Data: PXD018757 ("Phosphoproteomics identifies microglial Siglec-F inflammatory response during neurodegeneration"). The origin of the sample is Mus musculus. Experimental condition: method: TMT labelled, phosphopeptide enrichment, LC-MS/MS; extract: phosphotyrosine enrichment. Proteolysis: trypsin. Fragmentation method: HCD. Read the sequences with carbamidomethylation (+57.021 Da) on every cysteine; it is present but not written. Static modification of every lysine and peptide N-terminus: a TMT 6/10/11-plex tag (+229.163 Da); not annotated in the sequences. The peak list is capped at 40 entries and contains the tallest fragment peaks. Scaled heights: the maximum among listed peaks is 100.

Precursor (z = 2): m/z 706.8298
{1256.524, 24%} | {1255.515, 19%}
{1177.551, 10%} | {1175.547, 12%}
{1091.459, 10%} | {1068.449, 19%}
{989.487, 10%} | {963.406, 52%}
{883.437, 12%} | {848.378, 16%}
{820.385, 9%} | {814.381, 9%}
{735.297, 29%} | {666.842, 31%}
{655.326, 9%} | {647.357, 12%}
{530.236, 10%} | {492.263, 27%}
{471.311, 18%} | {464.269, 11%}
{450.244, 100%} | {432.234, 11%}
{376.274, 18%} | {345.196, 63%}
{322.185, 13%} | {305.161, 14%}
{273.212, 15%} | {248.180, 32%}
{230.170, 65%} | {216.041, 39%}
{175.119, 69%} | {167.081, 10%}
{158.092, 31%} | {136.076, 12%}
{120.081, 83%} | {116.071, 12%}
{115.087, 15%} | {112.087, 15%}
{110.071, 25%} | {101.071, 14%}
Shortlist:
  DFY[Phospho]LDQFR (very strong, 99%)
Elemental formula: C60[13C]4H91N13[15N]O20P
Theoretical neutral mass: 1411.6376 Da
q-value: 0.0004
Taxon: Mus musculus
Observed mass: 1411.645 Da
Labelled peaks: 175.119 [y1] | 322.185 [y2] | 450.244 [y3] | 1068.449 [y7] | 345.196 [b1] | 492.263 [b2] | 735.297 [b3] | 848.378 [b4] | 963.406 [b5] | 1091.459 [b6] | 158.092 [y1-17] | 305.161 [y2-17] | 432.234 [y3-18] | 464.269 [a2] | 820.385 [a4] | 101.071 [Q immonium] | 112.087 [R-17 immonium] | 120.081 [F immonium] | 136.076 [Y immonium] | 216.041 [Y(ph) immonium] | 230.170 [cleaved tag]